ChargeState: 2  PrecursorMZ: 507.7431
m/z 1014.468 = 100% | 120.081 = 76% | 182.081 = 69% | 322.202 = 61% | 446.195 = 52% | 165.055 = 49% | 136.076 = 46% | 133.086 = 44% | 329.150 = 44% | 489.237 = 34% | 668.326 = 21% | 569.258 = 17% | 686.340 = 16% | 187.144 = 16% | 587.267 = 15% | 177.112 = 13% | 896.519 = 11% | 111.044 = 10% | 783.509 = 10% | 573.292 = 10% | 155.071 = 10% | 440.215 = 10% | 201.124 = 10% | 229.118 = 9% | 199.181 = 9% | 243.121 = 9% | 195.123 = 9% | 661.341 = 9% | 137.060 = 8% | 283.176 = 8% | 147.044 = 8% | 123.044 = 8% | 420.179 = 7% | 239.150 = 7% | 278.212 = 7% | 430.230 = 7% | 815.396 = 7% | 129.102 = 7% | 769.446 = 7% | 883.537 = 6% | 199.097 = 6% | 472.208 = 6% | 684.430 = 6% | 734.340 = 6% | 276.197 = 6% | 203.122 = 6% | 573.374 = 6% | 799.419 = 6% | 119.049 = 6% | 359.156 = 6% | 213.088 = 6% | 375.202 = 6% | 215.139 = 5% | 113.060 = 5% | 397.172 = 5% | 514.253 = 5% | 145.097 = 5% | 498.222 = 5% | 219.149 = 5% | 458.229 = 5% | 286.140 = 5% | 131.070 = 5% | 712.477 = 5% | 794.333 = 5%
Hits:
1. ATEGVEVFY, probability 99%
Elemental formula: C47H67N9O16
Theoretical neutral mass: 1013.4706 Da
Precursor mass error: +1.1 ppm
Cleavages seen: 5 of 8
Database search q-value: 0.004
Protein match: Glutathione hydrolase 5 proenzyme (GGT5, P36269)
Residues: 228-236
Stretches of unproven order: A1-G4
Explained peaks:
m/z 1014.468 = 100% <?> | 120.081 = 76% <immonium F> | 182.081 = 69% <y1> | 322.202 = 61% <?> | 446.195 = 52% <?> | 165.055 = 49% <?> | 136.076 = 46% <immonium Y> | 133.086 = 44% <?> | 329.150 = 44% <y2> | 489.237 = 34% <?> | 668.326 = 21% <b7-H2O> | 569.258 = 17% <b6-H2O> | 686.340 = 16% <b7> | 187.144 = 16% <?> | 587.267 = 15% <b6> | 177.112 = 13% <?> | 896.519 = 11% <?> | 111.044 = 10% <?> | 783.509 = 10% <?> | 573.292 = 10% <?> | 155.071 = 10% <?> | 440.215 = 10% <b5-H2O> | 201.124 = 10% <?> | 229.118 = 9% <?> | 199.181 = 9% <?> | 243.121 = 9% <?> | 195.123 = 9% <?> | 661.341 = 9% <?> | 137.060 = 8% <?> | 283.176 = 8% <?> | 147.044 = 8% <?> | 123.044 = 8% <?> | 420.179 = 7% <?> | 239.150 = 7% <?> | 278.212 = 7% <?> | 430.230 = 7% <a5> | 815.396 = 7% <b8-H2O> | 129.102 = 7% <?> | 769.446 = 7% <?> | 883.537 = 6% <?> | 199.097 = 6% <?> | 472.208 = 6% <?> | 684.430 = 6% <?> | 734.340 = 6% <?> | 276.197 = 6% <?> | 203.122 = 6% <?> | 573.374 = 6% <?> | 799.419 = 6% <?> | 119.049 = 6% <?> | 359.156 = 6% <b4> | 213.088 = 6% <?> | 375.202 = 6% <?> | 215.139 = 5% <?> | 113.060 = 5% <?> | 397.172 = 5% <?> | 514.253 = 5% <?> | 145.097 = 5% <a2> | 498.222 = 5% <?> | 219.149 = 5% <?> | 458.229 = 5% <b5> | 286.140 = 5% <internal EGV> | 131.070 = 5% <?> | 712.477 = 5% <?> | 794.333 = 5% <?>

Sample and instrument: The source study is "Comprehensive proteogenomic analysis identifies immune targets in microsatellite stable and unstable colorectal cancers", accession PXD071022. In terms of species, the sample is from Homo sapiens. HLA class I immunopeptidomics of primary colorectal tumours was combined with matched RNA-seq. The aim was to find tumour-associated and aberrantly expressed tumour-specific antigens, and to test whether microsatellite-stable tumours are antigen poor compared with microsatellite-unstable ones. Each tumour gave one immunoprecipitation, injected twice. Conditions of this sample: material: primary tumor tissue (colon); clinical group: colorectal signet ring cell carcinoma; extract: HLA class I peptides (W6/32 immunoprecipitation). Measurement was carried out with no protease digestion. Note that the instrument was Orbitrap Ascend.